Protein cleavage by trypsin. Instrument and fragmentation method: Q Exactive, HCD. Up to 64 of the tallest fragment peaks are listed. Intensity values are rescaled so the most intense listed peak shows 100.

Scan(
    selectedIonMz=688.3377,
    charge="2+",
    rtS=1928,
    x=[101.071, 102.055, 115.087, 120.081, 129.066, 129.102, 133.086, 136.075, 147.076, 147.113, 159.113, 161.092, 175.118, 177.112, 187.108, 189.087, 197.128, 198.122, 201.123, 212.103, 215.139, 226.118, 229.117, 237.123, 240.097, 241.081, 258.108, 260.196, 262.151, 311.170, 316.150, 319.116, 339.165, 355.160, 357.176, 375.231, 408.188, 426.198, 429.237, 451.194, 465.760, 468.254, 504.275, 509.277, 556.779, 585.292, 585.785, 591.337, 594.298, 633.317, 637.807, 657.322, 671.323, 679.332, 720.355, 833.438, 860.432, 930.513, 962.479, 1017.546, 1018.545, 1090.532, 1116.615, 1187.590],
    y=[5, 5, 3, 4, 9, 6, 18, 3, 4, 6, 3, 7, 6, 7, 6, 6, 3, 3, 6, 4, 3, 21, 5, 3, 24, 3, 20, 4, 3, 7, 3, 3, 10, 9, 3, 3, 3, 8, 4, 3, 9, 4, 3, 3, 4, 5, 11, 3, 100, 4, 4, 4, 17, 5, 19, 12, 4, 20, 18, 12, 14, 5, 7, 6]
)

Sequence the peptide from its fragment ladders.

With a charge of 2+, the precursor at m/z 688.3377 amounts to 1374.661 Da as a neutral molecule.

y series, reading in from the C-terminus, initial value water plus a proton (19.018):
y1 175.118: +156.100 = R
y2 262.151: +87.033 = S
y3 375.231: +113.080 = L/I
y4 504.275: +129.044 = E
y5 633.317: +129.042 = E
y6 720.355: +87.038 = S
y7 833.438: +113.083 = L/I
y8 962.479: +129.041 = E
y9 1090.532: +128.053 = Q
y10 1187.590: +97.058 = P
MH+ minus the last y ion: 188.08 = maybe G + M, or S + T; order not shown

Result: [188.08 Da]PQELSEELSR, incomplete where a mass is shown. Each L may be isoleucine.

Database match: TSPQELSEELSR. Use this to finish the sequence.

- TS: calculated 188.080, observed 188.08
Calculated mass 1374.663 Da; observed 1374.661 Da.

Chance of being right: 0.99
Matched peaks: 594.298 -> y10²⁺; 720.355 -> y6; 962.479 -> y8; 833.438 -> y7; 585.785 -> y10-NH3²⁺; 355.160 -> internal PQE; 161.092 -> a2; 1187.590 -> y10; 189.087 -> b2; 175.118 -> y1; 679.332 -> precursor-H2O²⁺; 102.055 -> Imm-E; 1090.532 -> y9; 585.292 -> y10-H2O²⁺; 101.071 -> Imm-Q; 633.317 -> y5; 637.807 -> y11²⁺; 504.275 -> y4; 262.151 -> y2; 375.231 -> y3